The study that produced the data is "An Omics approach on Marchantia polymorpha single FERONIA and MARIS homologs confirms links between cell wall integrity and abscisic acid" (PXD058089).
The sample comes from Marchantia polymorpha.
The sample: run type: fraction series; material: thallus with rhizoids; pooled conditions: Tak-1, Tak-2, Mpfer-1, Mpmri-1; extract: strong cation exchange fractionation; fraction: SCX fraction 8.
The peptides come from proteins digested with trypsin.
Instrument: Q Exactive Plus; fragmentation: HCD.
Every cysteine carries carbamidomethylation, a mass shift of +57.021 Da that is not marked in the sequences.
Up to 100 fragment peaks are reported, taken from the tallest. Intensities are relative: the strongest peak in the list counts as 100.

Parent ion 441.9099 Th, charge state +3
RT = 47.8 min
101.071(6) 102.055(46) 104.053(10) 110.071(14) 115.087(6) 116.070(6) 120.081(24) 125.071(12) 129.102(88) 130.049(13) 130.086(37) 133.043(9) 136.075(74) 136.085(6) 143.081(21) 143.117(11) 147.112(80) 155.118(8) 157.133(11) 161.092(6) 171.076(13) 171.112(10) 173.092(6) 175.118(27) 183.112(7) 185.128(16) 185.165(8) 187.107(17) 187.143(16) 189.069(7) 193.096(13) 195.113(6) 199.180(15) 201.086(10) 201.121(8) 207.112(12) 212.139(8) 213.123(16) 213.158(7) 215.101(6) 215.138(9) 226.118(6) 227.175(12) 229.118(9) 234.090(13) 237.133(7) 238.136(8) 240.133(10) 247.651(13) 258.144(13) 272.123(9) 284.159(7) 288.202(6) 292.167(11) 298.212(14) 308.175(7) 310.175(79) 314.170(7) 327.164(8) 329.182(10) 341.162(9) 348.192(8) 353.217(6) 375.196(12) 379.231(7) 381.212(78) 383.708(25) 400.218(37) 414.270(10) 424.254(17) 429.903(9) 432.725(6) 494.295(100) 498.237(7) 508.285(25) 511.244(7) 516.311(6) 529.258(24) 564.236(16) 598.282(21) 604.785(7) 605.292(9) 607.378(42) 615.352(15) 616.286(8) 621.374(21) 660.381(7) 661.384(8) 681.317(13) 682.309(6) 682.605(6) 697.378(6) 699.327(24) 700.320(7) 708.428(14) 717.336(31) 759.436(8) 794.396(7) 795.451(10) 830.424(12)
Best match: KEAAESTLLAYK (high, 99%)
Molecular formula: C59H98N14O20; Mass error: -0.2 ppm; Explained intensity: 62%; Bond coverage: 10 of 11; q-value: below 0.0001; From protein: 14-3-3 domain-containing protein (AXG93_1130s1190, A0A176VJA6); Protein's organism: Marchantia polymorpha
Peaks accounted for:
102.055,immonium E
115.087,AA-CO internal
129.102,y1-H2O
130.086,y1-NH3
136.075,immonium Y
143.081,AA internal
147.112,y1
157.133,LA-CO internal
173.092,EA-CO internal
185.128,LA internal
187.143,TL-CO internal
199.180,LL-CO internal
201.086,EA internal
215.138,TL internal
227.175,LL internal
240.133,b2-H2O
247.651,y4 2+
258.144,b2
272.123,EAA internal
292.167,y2-H2O
298.212,LLA internal
310.175,y2
329.182,b3
348.192,LAY internal
381.212,y3
400.218,b4
494.295,y4
511.244,b5-H2O
529.258,b5
598.282,b6-H2O
607.378,y5
616.286,b6
699.327,b7-H2O
700.320,b7-NH3
708.428,y6
717.336,b7
795.451,y7
830.424,b8